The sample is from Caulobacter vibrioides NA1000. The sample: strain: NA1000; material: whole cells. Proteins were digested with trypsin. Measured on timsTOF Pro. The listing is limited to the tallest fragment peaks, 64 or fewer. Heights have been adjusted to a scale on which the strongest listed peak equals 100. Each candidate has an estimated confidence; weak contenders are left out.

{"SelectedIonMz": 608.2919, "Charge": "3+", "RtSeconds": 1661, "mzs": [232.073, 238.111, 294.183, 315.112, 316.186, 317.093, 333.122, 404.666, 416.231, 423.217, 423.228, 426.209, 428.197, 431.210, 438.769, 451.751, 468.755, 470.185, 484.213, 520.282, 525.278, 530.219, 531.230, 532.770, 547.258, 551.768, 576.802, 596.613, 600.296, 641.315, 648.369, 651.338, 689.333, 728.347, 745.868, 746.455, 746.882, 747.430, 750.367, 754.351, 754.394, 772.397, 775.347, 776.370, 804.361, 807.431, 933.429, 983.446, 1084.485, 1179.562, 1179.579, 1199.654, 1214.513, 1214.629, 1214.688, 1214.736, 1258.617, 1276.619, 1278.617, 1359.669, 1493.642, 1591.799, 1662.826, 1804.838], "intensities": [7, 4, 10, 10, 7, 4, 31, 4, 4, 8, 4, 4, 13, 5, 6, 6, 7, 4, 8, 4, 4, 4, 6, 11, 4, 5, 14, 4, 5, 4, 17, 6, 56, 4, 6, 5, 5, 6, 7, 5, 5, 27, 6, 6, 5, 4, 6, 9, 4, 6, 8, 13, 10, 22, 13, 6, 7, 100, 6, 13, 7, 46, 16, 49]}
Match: C(cam)ATITPDEQRVEEFK
Confidence: 99%
Elemental formula: C77H123N21O28S; Calculated mass: 1821.8567 Da; Share of listed intensity explained: 50%; Bonds covered: 11 of 14; Measured neutral mass: 1821.854 Da; Stretches of unproven order: E8-Q9, V11-E12, F14-K15
Matched peaks:
b(2): 232.073
y(2): 294.183
b(3)-H2O: 315.112
int. TIT: 316.186
b(3): 333.122
y(3): 423.228
b(4)-H2O: 428.197
int. PDEQ: 470.185
y(8)²⁺: 532.770
b(5): 547.258
y(5): 651.338
y(11)²⁺: 689.333
y(12)²⁺: 745.868
y(6): 807.431
y(9): 1179.562
y(10)-H2O: 1258.617
y(10): 1276.619
y(11)-H2O: 1359.669
y(13): 1591.799
y(14): 1662.826